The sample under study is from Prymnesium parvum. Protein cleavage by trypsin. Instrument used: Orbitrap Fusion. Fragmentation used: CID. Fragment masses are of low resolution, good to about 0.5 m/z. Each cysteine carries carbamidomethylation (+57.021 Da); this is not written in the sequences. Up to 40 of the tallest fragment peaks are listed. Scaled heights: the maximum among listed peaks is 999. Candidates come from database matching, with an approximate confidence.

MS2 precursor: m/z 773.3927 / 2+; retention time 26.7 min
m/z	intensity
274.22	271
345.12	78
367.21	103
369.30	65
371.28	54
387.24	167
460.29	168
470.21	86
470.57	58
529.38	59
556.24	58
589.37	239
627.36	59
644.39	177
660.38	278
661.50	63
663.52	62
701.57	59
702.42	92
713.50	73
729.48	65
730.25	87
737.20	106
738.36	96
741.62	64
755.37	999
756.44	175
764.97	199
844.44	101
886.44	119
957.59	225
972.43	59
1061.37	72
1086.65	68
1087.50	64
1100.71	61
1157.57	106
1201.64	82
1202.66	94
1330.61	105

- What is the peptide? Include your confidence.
  SKETQQALAEANQK [almost certain]

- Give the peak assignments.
    345.12 b3+
  371.28 y3-H2O+
  387.24 y7++ or b7++
  460.29 y4+
  556.24 b5-H2O+
  589.37 y5+
  660.38 y6+
  661.50 y6+ isotope
  702.42 b6+
  730.25 y13++
  755.37 b7-H2O+
  844.44 y8+
  886.44 b8+
  957.59 b9+
  972.43 y9+
  1086.65 b10+
  1100.71 y10+
  1157.57 b11+
  1201.64 y11+
  1330.61 y12+

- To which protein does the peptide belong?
  Methyl-accepting transducer domain-containing protein (AB1Y20_018746, A0AB34JTC4), residues 270 to 283.

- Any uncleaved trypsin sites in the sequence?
  The enzyme failed to cut after K2, giving a count of 1.